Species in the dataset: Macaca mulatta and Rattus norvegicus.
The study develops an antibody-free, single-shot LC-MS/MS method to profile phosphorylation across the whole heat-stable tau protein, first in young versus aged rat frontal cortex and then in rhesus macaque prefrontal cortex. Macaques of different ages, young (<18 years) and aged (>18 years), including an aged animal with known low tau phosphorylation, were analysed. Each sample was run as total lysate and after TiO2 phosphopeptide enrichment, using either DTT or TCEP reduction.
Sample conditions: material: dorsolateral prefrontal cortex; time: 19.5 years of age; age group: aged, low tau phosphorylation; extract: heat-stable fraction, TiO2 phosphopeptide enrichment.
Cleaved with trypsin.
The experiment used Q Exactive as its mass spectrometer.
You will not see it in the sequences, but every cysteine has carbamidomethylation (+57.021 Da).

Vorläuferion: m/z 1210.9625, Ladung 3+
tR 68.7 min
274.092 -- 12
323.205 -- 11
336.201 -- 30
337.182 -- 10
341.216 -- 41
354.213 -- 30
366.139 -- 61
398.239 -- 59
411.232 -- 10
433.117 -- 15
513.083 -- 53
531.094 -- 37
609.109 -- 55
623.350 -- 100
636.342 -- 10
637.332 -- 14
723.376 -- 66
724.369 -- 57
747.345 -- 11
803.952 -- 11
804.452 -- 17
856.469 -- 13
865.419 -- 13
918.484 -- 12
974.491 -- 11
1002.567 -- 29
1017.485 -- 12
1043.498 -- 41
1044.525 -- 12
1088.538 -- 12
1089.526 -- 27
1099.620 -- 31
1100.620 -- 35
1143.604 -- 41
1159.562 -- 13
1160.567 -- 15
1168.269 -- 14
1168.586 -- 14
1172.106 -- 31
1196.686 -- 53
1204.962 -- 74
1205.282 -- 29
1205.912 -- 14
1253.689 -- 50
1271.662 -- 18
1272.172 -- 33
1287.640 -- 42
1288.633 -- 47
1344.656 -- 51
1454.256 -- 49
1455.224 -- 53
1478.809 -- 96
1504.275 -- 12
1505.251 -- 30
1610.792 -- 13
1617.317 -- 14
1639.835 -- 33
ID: KPQGPQSPPGNAQGPPQQGGN(deam)KPQGPPPPGKPQGPPK isolated at M+1
Assignment confidence: favoured, 75%
Not ruled out: KPQGPQSPPGNAQGPPQ(deam)QGGNKPQGPPPPGKPQGPPK isolated at M+1 (outside chance, 5%); KPQGPQSPPGNAQGPPQQ(deam)GGNKPQGPPPPGKPQGPPK isolated at M+1 (outside chance, 5%)
Fragment ions, taking the likeliest candidate: 323.205 -> y3-H2O | 336.201 -> b3-H2O | 337.182 -> b3-NH3 | 341.216 -> y3 | 354.213 -> b3 | 398.239 -> y4 | 411.232 -> b4 | 623.350 -> y6 | 636.342 -> b6 | 723.376 -> b7 | 803.952 -> y16++ | 804.452 -> y16++ isotope | 918.484 -> y19++ | 974.491 -> b10 | 1002.567 -> y10 | 1088.538 -> b11 | 1099.620 -> y11 | 1100.620 -> y11 isotope | 1143.604 -> y23++ | 1159.562 -> b12 | 1160.567 -> b12 isotope | 1172.106 -> y24++ | 1196.686 -> y12 | 1204.962 -> parent-NH3+++ | 1253.689 -> y13 | 1271.662 -> y26++ | 1272.172 -> y26++ isotope | 1287.640 -> b13 | 1288.633 -> b13 isotope | 1344.656 -> b14 | 1454.256 -> y30++ | 1478.809 -> y15 | 1504.275 -> b31++